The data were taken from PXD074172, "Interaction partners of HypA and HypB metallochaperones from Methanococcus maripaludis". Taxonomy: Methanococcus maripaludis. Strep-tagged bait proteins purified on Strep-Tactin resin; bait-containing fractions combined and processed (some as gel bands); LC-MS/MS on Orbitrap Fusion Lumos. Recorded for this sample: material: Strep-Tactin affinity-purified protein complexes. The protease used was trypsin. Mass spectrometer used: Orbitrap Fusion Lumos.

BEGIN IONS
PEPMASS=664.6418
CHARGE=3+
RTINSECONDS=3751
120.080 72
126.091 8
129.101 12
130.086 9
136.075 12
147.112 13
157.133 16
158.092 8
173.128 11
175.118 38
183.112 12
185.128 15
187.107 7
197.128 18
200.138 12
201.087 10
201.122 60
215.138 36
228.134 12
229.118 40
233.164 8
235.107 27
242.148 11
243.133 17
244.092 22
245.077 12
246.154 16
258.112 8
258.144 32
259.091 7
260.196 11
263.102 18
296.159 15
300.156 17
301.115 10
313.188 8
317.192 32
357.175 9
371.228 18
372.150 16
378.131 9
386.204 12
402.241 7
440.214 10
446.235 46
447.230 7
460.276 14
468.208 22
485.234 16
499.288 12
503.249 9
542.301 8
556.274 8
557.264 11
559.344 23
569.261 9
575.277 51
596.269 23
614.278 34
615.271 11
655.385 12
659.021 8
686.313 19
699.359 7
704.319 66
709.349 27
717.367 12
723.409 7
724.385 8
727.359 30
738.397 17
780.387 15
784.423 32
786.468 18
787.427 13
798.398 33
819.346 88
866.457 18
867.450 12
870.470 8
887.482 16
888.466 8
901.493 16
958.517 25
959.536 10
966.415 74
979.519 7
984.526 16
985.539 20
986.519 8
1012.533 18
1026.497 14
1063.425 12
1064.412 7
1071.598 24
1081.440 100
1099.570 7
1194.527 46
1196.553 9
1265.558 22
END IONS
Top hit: ELAGDQLALDFDEEEAAR (prob. 99%)
Intensity explained: 64% | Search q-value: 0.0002 | From protein: Elongation factor 2 (fusA, Q6LXI2) | Protein positions: 51-68 | Species: Methanococcus maripaludis | Precursor neutral mass: 1990.904 Da | Residues whose order the peaks leave open: E1-L2, A3-Q6
Peak annotations: {"y1 +R": 175.118, "y2 +A": 246.154, "y3 +A": 317.192, "y4 +E": 446.235, "y5 +E": 575.277, "y6 +E": 704.319, "y7 +D": 819.346, "y8 +F": 966.415, "y9 +D": 1081.440, "y10 +L": 1194.527, "y11 +A": 1265.558, "b2 +EL": 243.133, "b6": 614.278, "b7 +L": 727.359, "b8 +A": 798.398, "b10 +LD": 1026.497, "y1-NH3": 158.092, "y5-H2O": 557.264, "y6-H2O": 686.313, "y9-H2O": 1063.425, "y9-NH3": 1064.412, "b3-H2O": 296.159, "b5-H2O": 468.208, "b6-H2O": 596.269, "b7-H2O": 709.349, "b8-H2O": 780.387, "a2": 215.138, "internal LA-CO": 157.133, "internal LA": 185.128, "internal EA": 201.087, "internal LD-CO": 201.122, "internal LD": 229.118, "internal DF-CO": 235.107, "internal QL": 242.148, "internal DQ": 244.092, "internal DE": 245.077, "internal EE": 259.091, "internal DF": 263.102, "internal ALD": 300.156, "internal GDQ": 301.115, "internal QLA": 313.188, "internal DQL": 357.175, "internal AGDQ": 372.150, "internal DFD": 378.131, "imm(F)": 120.080}
Apparently also in the isolation window: EKIQRWLAER/2 at m/z 664.87, with b2 258.144, b3 371.228, b4 499.288, b5 655.385, y7 958.517, y8 1071.598